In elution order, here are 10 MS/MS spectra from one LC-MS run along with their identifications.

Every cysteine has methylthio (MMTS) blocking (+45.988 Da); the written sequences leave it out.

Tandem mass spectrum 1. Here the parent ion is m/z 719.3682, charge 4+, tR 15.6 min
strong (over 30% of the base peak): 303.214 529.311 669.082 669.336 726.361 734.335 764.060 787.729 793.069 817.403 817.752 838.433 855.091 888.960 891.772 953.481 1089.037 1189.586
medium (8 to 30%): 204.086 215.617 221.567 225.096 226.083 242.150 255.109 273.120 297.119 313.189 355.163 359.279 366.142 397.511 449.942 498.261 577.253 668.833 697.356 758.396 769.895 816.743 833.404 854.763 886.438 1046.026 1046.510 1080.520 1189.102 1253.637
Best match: ALQNASISGQQTHERPAPETTQPEKR
Estimated confidence: 90%
Bond coverage: 12 of 25
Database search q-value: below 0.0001
Matched peaks: int LQ (242.15) | int NAS-H2O (255.11) | int NAS (273.12) | y2 (303.21) | b3 (313.19) | int QPE (355.16) | b5 (498.26) | y4 (529.31) | b13^2+ (668.83) | y18^3+ (697.36) | y19^3+ (726.36) | y20^3+ (764.06) | y13^2+ (769.90) | y21^3+ (793.07) | y22^3+ (816.74) | y14^2+ (838.43) | y23^3+ (854.76) | y23^3+ iso1 (855.09) | b17-H2O^2+ (886.44) | y15^2+ (888.96) | b10-NH3 (953.48) | y19-NH3^2+ (1080.52) | y19^2+ (1089.04) | y21^2+ (1189.10) | y11 (1253.64)

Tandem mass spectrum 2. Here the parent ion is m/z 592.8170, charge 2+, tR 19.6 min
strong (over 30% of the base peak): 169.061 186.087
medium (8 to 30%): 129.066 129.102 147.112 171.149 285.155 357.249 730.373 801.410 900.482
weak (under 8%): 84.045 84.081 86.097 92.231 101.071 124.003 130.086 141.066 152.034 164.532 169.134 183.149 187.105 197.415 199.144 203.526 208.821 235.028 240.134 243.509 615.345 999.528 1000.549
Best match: GQVVADSGNPIK
Estimated confidence: 99%
Bond coverage: 7 of 11
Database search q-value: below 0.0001
Matched peaks: imm Q-NH3 (84.05) | imm K-NH3 (84.08) | imm L/I (86.10) | imm Q (101.07) | y1-H2O (129.10) | y1-NH3 (130.09) | y1 (147.11) | b2-NH3 (169.06) | int VV-CO (171.15) | b2 (186.09) | int VV (199.14) | b3 (285.16) | y3 (357.25) | y6 (615.35) | y7 (730.37) | y8 (801.41) | y9 (900.48)

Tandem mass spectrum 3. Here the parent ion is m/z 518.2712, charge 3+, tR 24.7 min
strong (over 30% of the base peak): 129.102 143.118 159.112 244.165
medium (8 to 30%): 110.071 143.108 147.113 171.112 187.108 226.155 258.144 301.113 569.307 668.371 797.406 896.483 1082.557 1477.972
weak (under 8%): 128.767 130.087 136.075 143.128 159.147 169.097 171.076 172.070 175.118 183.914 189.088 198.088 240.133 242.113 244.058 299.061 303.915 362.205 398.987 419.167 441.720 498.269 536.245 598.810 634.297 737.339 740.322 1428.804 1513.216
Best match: GISVNGEVETHSVPK
Estimated confidence: 99%
Bond coverage: 8 of 14
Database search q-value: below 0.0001
Matched peaks: imm H (110.07) | y1-H2O (129.10) | y1-NH3 (130.09) | a2 (143.12) | y1 (147.11) | int SV-CO (159.11) | int SV-H2O (169.10) | b2 (171.11) | int NG (172.07) | int SV (187.11) | y2-H2O (226.16) | b3-H2O (240.13) | y2 (244.17) | b3 (258.14) | int NGE (301.11) | y6 (668.37) | y7 (797.41) | y8 (896.48) | y10 (1082.56)

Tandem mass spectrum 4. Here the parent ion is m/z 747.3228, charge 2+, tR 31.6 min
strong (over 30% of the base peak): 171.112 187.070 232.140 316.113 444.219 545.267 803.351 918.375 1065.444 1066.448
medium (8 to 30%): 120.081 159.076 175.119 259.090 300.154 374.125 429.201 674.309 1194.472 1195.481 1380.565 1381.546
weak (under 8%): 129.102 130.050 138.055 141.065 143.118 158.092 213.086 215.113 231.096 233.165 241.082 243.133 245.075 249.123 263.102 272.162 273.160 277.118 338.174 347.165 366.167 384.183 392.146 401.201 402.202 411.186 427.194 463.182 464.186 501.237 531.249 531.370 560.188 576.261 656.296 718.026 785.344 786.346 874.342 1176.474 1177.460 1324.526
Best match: IGEEFDEETPDGR
Estimated confidence: 99%
Bond coverage: 11 of 12
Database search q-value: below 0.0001
Matched peaks: imm F (120.08) | a2 (143.12) | y1-NH3 (158.09) | int GE-CO (159.08) | b2 (171.11) | y1 (175.12) | int GE (187.07) | int PD (213.09) | y2-NH3 (215.11) | int ET (231.10) | y2 (232.14) | int EE-H2O (241.08) | int DE (245.08) | int EF-CO (249.12) | int EE (259.09) | int FD (263.10) | a3 (272.16) | int EF (277.12) | b3 (300.15) | int GEE (316.11) | y3 (347.17) | int EFD (392.15) | a4 (401.20) | b4-H2O (411.19) | y4-NH3 (427.19) | b4 (429.20) | y4 (444.22) | int GEEF (463.18) | y5 (545.27) | b5 (576.26) | y6-H2O (656.30) | y6 (674.31) | y7-H2O (785.34) | y7 (803.35) | y8 (918.38) | y9 (1065.44) | y9 iso1 (1066.45) | y10-H2O (1176.47) | y10-NH3 (1177.46)

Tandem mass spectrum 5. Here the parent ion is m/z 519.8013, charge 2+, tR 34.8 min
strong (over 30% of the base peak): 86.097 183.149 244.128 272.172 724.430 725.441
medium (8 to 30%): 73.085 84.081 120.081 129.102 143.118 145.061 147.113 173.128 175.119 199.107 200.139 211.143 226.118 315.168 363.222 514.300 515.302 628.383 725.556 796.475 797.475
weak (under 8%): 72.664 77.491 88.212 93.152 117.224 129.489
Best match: SGVAPLLEPR
Estimated confidence: 99%
Bond coverage: 6 of 9
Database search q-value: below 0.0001
Matched peaks: imm L/I (86.10) | b2 (145.06) | y1 (175.12) | int PL-CO (183.15) | int PL (211.14) | b3-H2O (226.12) | b3 (244.13) | y2 (272.17) | b4 (315.17) | y4 (514.30) | y6 (724.43)

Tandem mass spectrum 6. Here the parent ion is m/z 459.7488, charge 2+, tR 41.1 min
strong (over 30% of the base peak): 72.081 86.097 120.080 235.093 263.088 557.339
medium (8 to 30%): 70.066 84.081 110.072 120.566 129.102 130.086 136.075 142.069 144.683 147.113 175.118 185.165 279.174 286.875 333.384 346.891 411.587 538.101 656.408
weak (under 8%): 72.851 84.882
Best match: LCVPTALR
Estimated confidence: 90%
Bond coverage: 3 of 7
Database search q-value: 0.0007
Matched peaks: imm P (70.07) | imm V (72.08) | imm L/I (86.10) | y1 (175.12) | a2 (235.09) | b2 (263.09) | y5^2+ (279.17) | y5 (557.34) | y6 (656.41)

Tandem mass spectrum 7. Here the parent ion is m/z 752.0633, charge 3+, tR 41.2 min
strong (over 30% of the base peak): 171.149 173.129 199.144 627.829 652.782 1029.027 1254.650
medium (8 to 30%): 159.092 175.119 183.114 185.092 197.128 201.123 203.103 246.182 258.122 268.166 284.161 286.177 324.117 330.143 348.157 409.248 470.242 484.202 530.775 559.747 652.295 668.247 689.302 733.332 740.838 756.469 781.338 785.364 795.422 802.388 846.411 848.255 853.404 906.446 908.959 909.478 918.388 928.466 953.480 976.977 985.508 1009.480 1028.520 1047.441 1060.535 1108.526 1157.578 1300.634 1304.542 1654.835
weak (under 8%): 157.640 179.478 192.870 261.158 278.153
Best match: VVSLTTGDNLPPHQSGELYVK
Estimated confidence: 90%
Bond coverage: 8 of 20
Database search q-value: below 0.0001
Matched peaks: a2 (171.15) | int SL-CO (173.13) | int SL-H2O (183.11) | int TT-H2O (185.09) | b2 (199.14) | int SL (201.12) | int TT (203.10) | y2 (246.18) | b3-H2O (268.17) | b3 (286.18) | y3 (409.25) | y9^2+ (530.78) | y11^2+ (627.83) | y7 (795.42) | y8-NH3 (906.45) | y17^2+ (928.47) | y19^2+ (1028.52) | y19^2+ iso1 (1029.03) | y9 (1060.54) | y11 (1254.65)

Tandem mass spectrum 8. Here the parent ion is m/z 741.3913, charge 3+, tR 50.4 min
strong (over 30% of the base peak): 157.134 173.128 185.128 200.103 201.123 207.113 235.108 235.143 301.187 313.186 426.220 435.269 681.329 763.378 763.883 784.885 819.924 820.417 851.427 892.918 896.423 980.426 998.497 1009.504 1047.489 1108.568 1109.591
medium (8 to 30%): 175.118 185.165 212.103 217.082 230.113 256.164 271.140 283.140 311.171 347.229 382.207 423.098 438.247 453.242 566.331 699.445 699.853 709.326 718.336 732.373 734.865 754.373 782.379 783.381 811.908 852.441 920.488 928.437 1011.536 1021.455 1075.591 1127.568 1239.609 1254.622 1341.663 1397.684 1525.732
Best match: LAAQTVIGAGTMVLNTQDHPGK
Estimated confidence: 99%
Bond coverage: 14 of 21
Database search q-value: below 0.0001
Matched peaks: a2 (157.13) | b2 (185.13) | int AGT-H2O (212.10) | int AGT (230.11) | b3 (256.16) | int AAQ (271.14) | y3 (301.19) | y4 (438.25) | b6-H2O (566.33) | y6 (681.33) | y14^2+ (734.87) | y15-H2O^2+ (754.37) | y15^2+ (763.38) | y15^2+ iso1 (763.88) | y7 (782.38) | y16^2+ (819.92) | y8 (896.42) | y9 (1009.50) | y10 (1108.57) | y11 (1239.61) | y13 (1397.68) | y15 (1525.73)

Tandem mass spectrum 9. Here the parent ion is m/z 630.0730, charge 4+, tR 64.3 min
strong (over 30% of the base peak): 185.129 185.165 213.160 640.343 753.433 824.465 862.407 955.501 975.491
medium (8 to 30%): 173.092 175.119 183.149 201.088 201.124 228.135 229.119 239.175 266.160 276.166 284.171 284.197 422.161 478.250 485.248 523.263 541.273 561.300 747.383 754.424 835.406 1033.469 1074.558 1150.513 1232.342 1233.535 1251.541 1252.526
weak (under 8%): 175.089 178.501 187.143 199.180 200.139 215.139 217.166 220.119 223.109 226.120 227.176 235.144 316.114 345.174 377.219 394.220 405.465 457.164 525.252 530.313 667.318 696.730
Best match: VLAEDTPVHGDLDTVMALVEQHK
Estimated confidence: 90%
Bond coverage: 8 of 22
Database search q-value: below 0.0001
Matched peaks: int AE-CO (173.09) | int LA (185.13) | a2 (185.17) | int AE (201.09) | int TV (201.12) | b2 (213.16) | int DL (229.12) | y2-H2O (266.16) | y2 (284.17) | b3 (284.20) | int AED (316.11) | y6^2+ (377.22) | y3-H2O (394.22) | y8^2+ (478.25) | y4-H2O (523.26) | y4 (541.27) | y5 (640.34) | y6 (753.43) | y7 (824.47) | y8 (955.50)

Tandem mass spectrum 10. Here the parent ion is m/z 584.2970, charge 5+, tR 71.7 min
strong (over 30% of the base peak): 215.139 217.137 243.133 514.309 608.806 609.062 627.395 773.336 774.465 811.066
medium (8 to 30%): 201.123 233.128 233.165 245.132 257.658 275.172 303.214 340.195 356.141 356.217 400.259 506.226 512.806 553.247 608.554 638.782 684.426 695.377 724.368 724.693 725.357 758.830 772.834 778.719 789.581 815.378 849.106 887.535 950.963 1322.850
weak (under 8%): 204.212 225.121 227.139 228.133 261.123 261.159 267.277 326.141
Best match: MLELPYGSKDEQHFSMHIFLPNKR
Estimated confidence: 90%
Bond coverage: 10 of 23
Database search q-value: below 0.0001
Matched peaks: int LE-CO (215.14) | a2 (217.14) | int PY-CO (233.13) | int IF-CO (233.17) | int LE (243.13) | b2 (245.13) | y4^2+ (257.66) | int PY (261.12) | int IF (261.16) | y2 (303.21) | int PNK (340.20) | int SMH (356.14) | int LEL (356.22) | y8^2+ (512.81) | y4 (514.31) | y5 (627.40) | y11^2+ (695.38) | y18^3+ (724.37) | y6 (774.47) | y19^3+ (778.72) | y20^3+ (811.07)

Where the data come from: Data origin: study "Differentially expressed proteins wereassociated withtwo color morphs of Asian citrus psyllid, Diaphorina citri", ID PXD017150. The sample was sourced from Diaphorina citri. Whole psyllids cryoground, TCA/acetone precipitation, urea/TEAB resuspension, DTT reduction, MMTS alkylation, trypsin digestion, MCX SPE cleanup; LC-MS/MS on a Q Exactive. The protease used was trypsin. These spectra were measured on Q Exactive.